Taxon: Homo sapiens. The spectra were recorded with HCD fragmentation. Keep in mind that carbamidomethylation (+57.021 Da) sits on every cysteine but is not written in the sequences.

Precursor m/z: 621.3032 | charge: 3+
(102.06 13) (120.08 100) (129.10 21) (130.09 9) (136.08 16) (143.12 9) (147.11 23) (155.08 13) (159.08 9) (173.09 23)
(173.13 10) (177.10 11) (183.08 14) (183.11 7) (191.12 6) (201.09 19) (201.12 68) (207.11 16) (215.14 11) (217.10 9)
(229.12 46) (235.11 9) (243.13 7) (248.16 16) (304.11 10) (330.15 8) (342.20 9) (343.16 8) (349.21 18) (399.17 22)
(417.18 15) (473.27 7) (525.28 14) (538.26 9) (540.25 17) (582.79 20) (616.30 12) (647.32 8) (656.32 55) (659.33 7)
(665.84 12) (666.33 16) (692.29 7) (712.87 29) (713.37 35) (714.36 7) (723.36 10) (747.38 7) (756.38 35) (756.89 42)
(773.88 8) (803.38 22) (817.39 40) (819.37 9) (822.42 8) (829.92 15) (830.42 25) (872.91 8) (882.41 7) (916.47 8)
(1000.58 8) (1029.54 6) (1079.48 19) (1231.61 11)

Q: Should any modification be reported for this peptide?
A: No, none to report.

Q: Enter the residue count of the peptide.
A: It contains 16 residues.

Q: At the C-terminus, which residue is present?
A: A = alanine.

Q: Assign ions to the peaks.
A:
201.12: a_2
229.12: b_2
817.39: y_14++
803.38: y_6
201.09: y_2-H2O
136.08: imm Y
666.33: y_5
102.06: imm E
616.30: y_10++
665.84: y_11++
1231.61: y_10
304.11: internal STD
723.36: y_12++
342.20: internal DLL
538.26: y_4
916.47: y_7
773.88: y_13++
822.42: b_14++
872.91: y_15-H2O++
1029.54: y_8

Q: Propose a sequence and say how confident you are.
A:
  VESTDVSDLLHQYREA (almost certain)